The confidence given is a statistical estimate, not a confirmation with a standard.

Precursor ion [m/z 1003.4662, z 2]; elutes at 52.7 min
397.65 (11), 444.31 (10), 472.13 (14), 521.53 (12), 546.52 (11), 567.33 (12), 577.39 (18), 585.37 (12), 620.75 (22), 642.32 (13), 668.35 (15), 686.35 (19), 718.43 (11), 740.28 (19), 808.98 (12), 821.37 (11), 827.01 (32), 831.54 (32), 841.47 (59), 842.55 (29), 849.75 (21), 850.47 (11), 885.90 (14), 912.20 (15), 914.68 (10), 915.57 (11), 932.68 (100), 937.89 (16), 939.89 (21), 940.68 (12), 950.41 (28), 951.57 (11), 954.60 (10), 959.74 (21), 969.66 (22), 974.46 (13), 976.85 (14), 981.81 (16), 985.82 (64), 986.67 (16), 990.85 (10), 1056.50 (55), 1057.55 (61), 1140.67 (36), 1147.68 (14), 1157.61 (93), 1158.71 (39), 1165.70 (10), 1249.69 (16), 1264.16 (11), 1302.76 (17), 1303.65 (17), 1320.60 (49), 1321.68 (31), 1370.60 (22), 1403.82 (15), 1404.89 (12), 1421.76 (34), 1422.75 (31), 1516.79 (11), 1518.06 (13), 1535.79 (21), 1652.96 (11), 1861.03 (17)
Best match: GSVEVLTYTSQTYDEDAK
P(correct): 0.99
PTMs: none | Calculated monoisotopic mass: 2004.9164 Da | Error: +0.7 ppm | Share of listed intensity explained: 56% | Cleavages seen: 9 of 17 | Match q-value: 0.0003 | From protein: Enterochelin esterase (SAMN02745229_01919, A0A1M5Z2G1) | Position in protein: 19-36 | Organism: Butyrivibrio fibrisolvens | Measured neutral mass: 2004.918 Da | Residues the ladder does not order: G1-V5, D14-K18
Interpreted peaks:
577.39	y5
740.28	y6
841.47	y7
969.66	y8
1056.50	y9
1157.61	y10
1320.60	y11
1421.76	y12
472.13	b5
585.37	b6
686.35	b7
849.75	b8
950.41	b9
1165.70	b11
567.33	b6-H2O
668.35	b7-H2O
831.54	b8-H2O
932.68	b9-H2O
1147.68	b11-H2O
1249.69	b12-NH3
821.37	a8
444.31	a5 or y4-H2O
1516.79	y13-H2O or a14
842.55	y7 isotope
951.57	b9 isotope
1158.71	y10 isotope
1321.68	y11 isotope
1422.75	y12 isotope

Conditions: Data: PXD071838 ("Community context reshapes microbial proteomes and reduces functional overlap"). Seven gut bacterial species were grown in YCFA medium with wheat straw fiber or fructose as single cultures, pairwise cultures and four-member consortia to test how community partners reshape each species' proteome. Cell pellets and culture supernatants were profiled by GeLC-MS/MS or fractionated shotgun proteomics. Digestion: trypsin. Peptides were fragmented with CID. Fragment masses are of low resolution, good to about 0.5 m/z.